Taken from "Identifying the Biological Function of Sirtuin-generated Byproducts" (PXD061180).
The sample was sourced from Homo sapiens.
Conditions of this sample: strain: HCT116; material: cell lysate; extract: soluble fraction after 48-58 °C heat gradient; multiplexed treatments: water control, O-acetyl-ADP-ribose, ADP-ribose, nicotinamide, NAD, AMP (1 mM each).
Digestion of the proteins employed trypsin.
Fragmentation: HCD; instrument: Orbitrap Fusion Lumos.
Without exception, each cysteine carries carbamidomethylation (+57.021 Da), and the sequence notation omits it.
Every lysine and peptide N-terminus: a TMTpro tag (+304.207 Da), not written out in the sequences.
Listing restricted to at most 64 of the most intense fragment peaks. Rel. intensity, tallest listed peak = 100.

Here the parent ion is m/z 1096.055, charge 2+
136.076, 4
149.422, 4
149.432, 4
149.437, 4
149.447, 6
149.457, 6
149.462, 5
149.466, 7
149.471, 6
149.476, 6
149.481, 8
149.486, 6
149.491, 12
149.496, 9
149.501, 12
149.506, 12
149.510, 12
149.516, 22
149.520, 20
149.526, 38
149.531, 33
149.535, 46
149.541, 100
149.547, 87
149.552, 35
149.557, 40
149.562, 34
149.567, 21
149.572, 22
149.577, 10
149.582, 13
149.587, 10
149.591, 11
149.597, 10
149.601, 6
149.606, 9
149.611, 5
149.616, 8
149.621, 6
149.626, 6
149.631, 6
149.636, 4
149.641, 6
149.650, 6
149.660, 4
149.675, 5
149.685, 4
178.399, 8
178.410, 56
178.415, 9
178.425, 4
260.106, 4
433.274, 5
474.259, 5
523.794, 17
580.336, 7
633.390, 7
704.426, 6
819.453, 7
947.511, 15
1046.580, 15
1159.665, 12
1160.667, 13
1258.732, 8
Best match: QTVADQVLVGSYCVFSN (90%)
Chemical formula: C90[13C]7H152N22[15N]2O31S; Theoretical neutral mass: 2190.0952 Da; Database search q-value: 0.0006; From protein: Eukaryotic translation initiation factor 6 (EIF6, P56537); Measured neutral mass: 2190.095 Da; Peptide ends: one end was not made by the enzyme; Residues the ladder does not order: T2-V3, G10-N17
Matched peaks: 136.076 Imm-Y, 433.274 b(1), 633.390 b(3), 704.426 b(4), 819.453 b(5), 947.511 b(6), 1046.580 b(7), 1159.665 b(8), 1160.667 b(8) iso1, 1258.732 b(9)